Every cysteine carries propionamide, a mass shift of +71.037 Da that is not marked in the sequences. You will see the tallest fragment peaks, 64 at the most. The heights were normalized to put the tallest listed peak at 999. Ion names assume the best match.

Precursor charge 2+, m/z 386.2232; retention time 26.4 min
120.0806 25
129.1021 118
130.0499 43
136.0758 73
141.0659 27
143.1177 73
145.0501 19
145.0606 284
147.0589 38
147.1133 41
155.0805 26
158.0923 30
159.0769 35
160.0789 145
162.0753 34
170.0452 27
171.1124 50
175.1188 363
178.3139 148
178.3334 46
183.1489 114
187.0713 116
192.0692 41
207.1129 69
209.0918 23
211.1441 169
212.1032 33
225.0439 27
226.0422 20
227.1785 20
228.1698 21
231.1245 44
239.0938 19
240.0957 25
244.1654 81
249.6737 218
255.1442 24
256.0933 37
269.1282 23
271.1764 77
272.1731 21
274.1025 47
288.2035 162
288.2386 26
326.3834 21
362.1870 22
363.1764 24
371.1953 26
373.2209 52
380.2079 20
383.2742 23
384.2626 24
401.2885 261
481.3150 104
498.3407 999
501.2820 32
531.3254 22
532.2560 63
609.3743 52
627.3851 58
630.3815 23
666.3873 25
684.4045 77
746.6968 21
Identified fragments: y1 +R = 175.1188, y2 +I = 288.2035, y3 +L = 401.2885, y4 +P = 498.3407, y4^2 = 249.6737, y5 +E = 627.3851, y6 +G = 684.4045, b2 +SG = 145.0606, b3 +E = 274.1025, y1-NH3 = 158.0923, y2-NH3 = 271.1764, y3-H2O = 383.2742, y3-NH3 = 384.2626, y4-NH3 = 481.3150, y5-H2O = 609.3743, y6-H2O = 666.3873, b3-H2O = 256.0933, GE-CO internal = 159.0769, PL-CO internal = 183.1489, GE internal = 187.0713, PL internal = 211.1441
Top candidate: SGEPLIR
Est. probability: 99%
Formula: C33H58N10O11; Cleavages seen: 6 of 6; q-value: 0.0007; Order taken from the database: none

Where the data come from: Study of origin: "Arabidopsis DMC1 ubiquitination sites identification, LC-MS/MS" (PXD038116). Experimental condition: organism: Arabidopsis thaliana; material: recombinant DMC1 protein purified from Escherichia coli; treatment: in vitro ubiquitination assay. The digestion used trypsin. Acquired on Orbitrap Fusion Lumos.